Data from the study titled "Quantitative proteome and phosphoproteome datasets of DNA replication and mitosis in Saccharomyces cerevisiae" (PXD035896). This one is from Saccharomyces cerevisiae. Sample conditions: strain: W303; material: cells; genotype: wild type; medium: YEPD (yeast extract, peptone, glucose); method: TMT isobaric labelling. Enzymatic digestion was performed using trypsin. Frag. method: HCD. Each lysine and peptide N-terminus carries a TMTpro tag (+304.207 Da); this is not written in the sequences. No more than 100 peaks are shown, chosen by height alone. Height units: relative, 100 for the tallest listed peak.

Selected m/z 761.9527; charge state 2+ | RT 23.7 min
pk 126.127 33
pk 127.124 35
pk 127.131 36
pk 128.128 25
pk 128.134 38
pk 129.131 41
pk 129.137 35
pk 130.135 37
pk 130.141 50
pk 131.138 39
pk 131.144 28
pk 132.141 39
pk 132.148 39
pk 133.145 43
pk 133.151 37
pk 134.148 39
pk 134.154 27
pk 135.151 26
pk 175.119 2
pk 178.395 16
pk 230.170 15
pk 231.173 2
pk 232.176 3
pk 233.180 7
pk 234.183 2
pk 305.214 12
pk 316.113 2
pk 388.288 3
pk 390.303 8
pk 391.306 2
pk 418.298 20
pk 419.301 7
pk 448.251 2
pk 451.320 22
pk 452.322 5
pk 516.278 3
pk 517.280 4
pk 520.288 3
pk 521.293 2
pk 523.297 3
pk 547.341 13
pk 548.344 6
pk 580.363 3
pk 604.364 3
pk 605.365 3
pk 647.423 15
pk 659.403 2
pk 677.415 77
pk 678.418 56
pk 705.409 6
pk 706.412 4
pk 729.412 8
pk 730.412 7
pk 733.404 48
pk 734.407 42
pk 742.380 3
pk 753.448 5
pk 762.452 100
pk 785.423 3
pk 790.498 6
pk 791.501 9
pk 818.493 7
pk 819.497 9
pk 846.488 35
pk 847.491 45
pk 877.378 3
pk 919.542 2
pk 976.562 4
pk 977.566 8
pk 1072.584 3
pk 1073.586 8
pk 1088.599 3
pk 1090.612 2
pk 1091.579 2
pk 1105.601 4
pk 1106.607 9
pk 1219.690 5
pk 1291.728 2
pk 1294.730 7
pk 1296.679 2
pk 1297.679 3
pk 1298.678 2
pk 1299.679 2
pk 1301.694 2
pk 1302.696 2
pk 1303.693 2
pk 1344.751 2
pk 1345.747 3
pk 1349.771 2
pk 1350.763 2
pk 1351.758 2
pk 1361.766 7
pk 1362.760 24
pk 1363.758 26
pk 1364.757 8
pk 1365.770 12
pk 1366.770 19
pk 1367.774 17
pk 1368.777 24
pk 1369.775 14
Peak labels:
- y1, 451.320
- y2, 580.363
- y3, 677.415
- y4, 790.498
- y5, 919.542
- y6, 976.562
- y7, 1105.601
- b1, 418.298
- b2, 547.341
- b3, 604.364
- b4, 733.404
- b5, 846.488
- b7, 1072.584
- y3-H2O, 659.403
- a1, 390.303
- a4, 705.409
- a5, 818.493
- internal EGE, 316.113
- intact tag, 305.214
- tag reporter, 126.127
- tag reporter, 127.124
- tag reporter, 127.131
- tag reporter, 128.128
- tag reporter, 128.134
- tag reporter, 129.131
- tag reporter, 129.137
- tag reporter, 130.135
- tag reporter, 130.141
- tag reporter, 131.138
- tag reporter, 131.144
- tag reporter, 132.141
- tag reporter, 132.148
- tag reporter, 133.145
- tag reporter, 133.151
- tag reporter, 134.148
- tag reporter, 134.154
- tag reporter, 135.151
- a1 iso1, 391.306
- b1 iso1, 419.301
- y1 iso1, 452.322
- b2 iso1, 548.344
- y3 iso1, 678.418
- a4 iso1, 706.412
- b4 iso1, 734.407
Potential peptides:
1) LEGEIPEK, probability 99%
Theoretical neutral mass: 1521.8900 Da | Error: +0.6 ppm | Bonds covered: 7 of 7 | Taxon: Saccharomyces cerevisiae